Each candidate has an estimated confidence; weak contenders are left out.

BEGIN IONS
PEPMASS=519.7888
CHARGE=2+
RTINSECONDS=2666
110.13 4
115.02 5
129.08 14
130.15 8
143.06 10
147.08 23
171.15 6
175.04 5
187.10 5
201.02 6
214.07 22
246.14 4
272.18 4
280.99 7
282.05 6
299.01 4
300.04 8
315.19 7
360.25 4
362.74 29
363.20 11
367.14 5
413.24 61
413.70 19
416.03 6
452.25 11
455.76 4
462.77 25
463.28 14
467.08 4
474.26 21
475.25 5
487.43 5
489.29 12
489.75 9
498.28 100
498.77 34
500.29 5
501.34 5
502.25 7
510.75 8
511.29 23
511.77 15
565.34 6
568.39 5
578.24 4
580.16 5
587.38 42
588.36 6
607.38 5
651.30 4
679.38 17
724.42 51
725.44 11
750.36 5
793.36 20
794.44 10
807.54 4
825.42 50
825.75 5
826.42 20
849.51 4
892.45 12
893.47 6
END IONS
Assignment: [Carbamyl]-AVTHLNNVK
Assignment confidence: good, 85%
Lower-ranked matches: none of these (speculative, 15%)
Mods: carbamylation on the N-terminus
Formula: C44H75N15O14
Theoretical neutral mass: 1037.5618 Da
Precursor mass error: +1.2 ppm
Intensity explained: 57%
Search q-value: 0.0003
Protein match: Heterogeneous nuclear ribonucleoprotein L-like (HNRNPLL, Q8WVV9)
Neutral mass: 1037.563 Da
Order taken from the database: none
Fragment assignments: 413.24 = y7++; 724.42 = y6+; 825.42 = y7+; 587.38 = y5+; 362.74 = y6++; 462.77 = y8++; 147.08 = y1+; 214.07 = b2+; 474.26 = y4+; 793.36 = b7+; 679.38 = b6+; 511.77 = precursor-NH3++; 129.08 = y1-H2O+; 892.45 = b8+; 725.44 = y6+ M+1; 452.25 = b4+; 794.44 = b7+ M+1; 510.75 = precursor-H2O++; 315.19 = b3+; 565.34 = b5+; 893.47 = b8+ M+1; 588.36 = y5+ M+1; 475.25 = y4+ M+1; 115.02 = b1+; 246.14 = y2+; 110.13 = Imm-H; 651.30 = a6+; 807.54 = y7-H2O+; 360.25 = y3+

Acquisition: Derived from Homo sapiens. The protease used was trypsin. Acquisition details: instrument Orbitrap Fusion Lumos, fragmentation HCD. MS2 resolution: low (0.5 m/z tolerance).